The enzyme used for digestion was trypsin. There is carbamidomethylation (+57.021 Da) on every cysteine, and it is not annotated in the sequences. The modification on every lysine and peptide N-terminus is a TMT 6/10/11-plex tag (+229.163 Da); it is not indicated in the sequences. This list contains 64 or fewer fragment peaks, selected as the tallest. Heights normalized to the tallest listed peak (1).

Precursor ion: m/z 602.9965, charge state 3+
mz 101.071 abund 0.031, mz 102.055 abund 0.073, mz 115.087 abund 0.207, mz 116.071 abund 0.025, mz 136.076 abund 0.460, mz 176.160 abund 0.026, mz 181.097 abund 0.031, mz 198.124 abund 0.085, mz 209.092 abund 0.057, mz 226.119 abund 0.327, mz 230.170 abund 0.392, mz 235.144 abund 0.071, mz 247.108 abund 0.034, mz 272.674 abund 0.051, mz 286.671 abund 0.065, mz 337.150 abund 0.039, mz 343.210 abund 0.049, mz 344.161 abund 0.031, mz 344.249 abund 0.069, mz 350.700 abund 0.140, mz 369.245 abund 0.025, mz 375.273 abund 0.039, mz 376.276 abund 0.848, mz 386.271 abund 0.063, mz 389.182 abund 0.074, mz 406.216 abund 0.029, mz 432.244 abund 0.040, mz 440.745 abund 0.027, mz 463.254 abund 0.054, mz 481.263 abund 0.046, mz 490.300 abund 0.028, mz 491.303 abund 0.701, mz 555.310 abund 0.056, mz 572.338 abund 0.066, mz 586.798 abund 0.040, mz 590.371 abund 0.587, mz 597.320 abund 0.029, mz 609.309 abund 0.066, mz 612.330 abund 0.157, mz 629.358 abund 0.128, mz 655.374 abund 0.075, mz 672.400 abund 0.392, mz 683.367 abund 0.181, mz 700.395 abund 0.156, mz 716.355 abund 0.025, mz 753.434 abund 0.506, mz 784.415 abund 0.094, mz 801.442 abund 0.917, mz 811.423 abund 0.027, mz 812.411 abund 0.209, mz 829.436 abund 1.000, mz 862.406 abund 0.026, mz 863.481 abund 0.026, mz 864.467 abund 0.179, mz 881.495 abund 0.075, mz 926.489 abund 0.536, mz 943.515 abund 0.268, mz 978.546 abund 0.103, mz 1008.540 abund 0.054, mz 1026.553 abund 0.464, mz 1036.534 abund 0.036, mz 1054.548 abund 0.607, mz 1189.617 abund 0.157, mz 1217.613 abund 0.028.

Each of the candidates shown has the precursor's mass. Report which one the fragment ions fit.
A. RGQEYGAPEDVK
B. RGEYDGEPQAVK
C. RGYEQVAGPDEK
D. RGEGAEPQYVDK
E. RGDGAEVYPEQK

Answer: D
Matching the b and y ions to the spectrum gives 8 for A, 5 for B, 3 for C, 18 for D and 3 for E.

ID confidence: 99%
Marked peaks:
- b6, 829.436
- a6, 801.442
- y1, 376.276
- y2, 491.303
- b8, 1054.548
- y3, 590.371
- b7, 926.489
- y4, 753.434
- a8, 1026.553
- Imm-Y, 136.076
- tag ion, 230.170
- a5, 672.400
- internal PQ, 226.119
- b6-NH3, 812.411
- b5-NH3, 683.367
- y5-NH3, 864.467
- a9, 1189.617
- b4-NH3, 612.330
- b5, 700.395
- b5++, 350.700
- b4, 629.358
- y6, 978.546
- internal PQ-CO, 198.124
- y5, 881.495
- internal PQY, 389.182
- Imm-E, 102.055
- b9++, 609.309
- b3, 572.338
- b3++, 286.671
- b1, 386.271
- b3-NH3, 555.310
- y6-NH3++, 481.263
- y5-H2O++, 432.244
- b8-H2O, 1036.534
- Imm-Q, 101.071
- b6-H2O++, 406.216
- precursor-NH3+++, 597.320
- b9, 1217.613
- b6-H2O, 811.423
- y5-H2O, 863.481
- b11++, 716.355